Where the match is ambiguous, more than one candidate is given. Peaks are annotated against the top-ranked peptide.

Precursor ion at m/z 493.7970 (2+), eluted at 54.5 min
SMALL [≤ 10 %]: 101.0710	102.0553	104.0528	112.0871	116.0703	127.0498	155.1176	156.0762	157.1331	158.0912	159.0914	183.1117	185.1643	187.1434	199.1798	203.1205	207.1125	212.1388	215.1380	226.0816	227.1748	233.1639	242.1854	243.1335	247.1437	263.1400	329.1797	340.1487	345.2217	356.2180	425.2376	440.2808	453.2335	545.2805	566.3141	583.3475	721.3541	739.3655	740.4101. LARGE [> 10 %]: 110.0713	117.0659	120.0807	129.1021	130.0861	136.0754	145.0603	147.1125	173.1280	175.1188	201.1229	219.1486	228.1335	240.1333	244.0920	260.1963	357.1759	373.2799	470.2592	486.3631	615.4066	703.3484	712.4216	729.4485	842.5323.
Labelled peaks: y1 +K = 147.1125, y2 +L = 260.1963, y3 +L = 373.2799, y4 +L = 486.3631, y5 +E = 615.4066, y6 +N = 729.4485, y7 +I = 842.5323, b2 +GS = 145.0603, y1-H2O = 129.1021, y1-NH3 = 130.0861, y2-H2O = 242.1854, y6-NH3 = 712.4216, b2-H2O = 127.0498, b3-H2O = 240.1333, a2 = 117.0659, int ELL = 356.2180, int INE = 357.1759, int INEL = 470.2592, Imm-E = 102.0553
Peptide matches:
1. GSINELLLK - 99%
Modified residues: none; Chemical formula: C44H79N11O14; Theoretical neutral mass: 985.5808 Da; Precursor error: -1.4 ppm; Explained intensity: 47%; From protein: Kinesin-like kinetochore motor protein CENP-meta (cmet, Q9NCG0); Organism: Drosophila melanogaster; Stretches of unproven order: G1-S2

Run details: Species of origin: Drosophila melanogaster. Proteolysis: trypsin. Spectra from Q Exactive, fragmentation method HCD.